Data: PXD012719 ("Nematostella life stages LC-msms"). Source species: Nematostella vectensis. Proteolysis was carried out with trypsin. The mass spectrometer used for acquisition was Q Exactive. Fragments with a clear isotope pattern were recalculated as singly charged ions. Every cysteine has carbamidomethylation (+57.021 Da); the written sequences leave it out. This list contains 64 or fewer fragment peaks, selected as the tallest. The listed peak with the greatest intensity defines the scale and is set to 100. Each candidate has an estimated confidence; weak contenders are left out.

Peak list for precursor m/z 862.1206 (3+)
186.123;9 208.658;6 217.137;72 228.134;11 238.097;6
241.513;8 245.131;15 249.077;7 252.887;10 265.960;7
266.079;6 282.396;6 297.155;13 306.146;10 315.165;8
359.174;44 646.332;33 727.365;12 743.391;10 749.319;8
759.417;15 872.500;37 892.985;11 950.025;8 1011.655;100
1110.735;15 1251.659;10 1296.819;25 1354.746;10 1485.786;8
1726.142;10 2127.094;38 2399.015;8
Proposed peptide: MINVNDLSVIMMTHIILPGMVSR, 90%
Modified residues: none
Formula: C112H194N30O31S4
Calculated mass: 2583.3409 Da
Precursor error: -0.4 ppm
Bonds covered: 9 of 22
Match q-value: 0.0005
Protein: Uncharacterized protein (NEMVEDRAFT_v1g104066, A7S4A6)
Location: 107-129
Neutral mass: 2583.340 Da
Peaks accounted for: a2 = 217.14; int(IN) = 228.13; b2 = 245.13; b3 = 359.17; y6 = 646.33; y13^2+ = 743.39; y7 = 759.42; y8 = 872.50; y16^2+ = 892.99; y12 = 1354.75; y13 = 1485.79; y19 = 2127.09